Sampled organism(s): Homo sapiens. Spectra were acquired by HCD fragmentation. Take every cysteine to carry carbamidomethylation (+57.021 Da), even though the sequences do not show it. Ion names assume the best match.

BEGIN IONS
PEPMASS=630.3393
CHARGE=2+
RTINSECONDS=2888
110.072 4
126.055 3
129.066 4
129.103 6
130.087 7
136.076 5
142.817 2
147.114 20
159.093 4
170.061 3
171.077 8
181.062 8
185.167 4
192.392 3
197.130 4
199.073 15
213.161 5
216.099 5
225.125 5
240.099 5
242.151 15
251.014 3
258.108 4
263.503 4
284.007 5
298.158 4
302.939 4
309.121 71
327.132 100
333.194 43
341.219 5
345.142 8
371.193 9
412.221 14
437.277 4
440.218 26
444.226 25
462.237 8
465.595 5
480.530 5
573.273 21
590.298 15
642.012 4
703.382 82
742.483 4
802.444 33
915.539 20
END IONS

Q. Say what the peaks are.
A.
y1 +K 147.114
y2 +W 333.194
y3 +E 462.237
y4 +Q 590.298
y5 +L 703.382
y6 +V 802.444
y7 +L 915.539
b3 +ESQ 345.142
y1-H2O 129.103
y1-NH3 130.087
y3-H2O 444.226
y4-NH3 573.273
b2-H2O 199.073
b3-H2O 327.132
b4-H2O 440.218
int LV-CO 185.167
int LV 213.161
int SQ 216.099
int QE-H2O 240.099
int QL 242.151
int QE 258.108
int QLV 341.219
int LQE 371.193
immonium W 159.093

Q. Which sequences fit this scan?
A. ESQLVLQEWK (0.99)

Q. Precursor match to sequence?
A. Compared with the calculated m/z (630.3352), the error amounts to +6.6 ppm.

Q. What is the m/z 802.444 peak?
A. The signal at m/z 802.444 is annotated y6: the last 6 residues (VLQEWK), charge 1+.

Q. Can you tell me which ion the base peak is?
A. The m/z 327.132 peak is b3-H2O, meaning the first 3 residues (ESQ), charge 1+ after loss of water.

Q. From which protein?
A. 5'-nucleotidase domain-containing protein 3 (NT5DC3, Q86UY8), residues 449 to 458.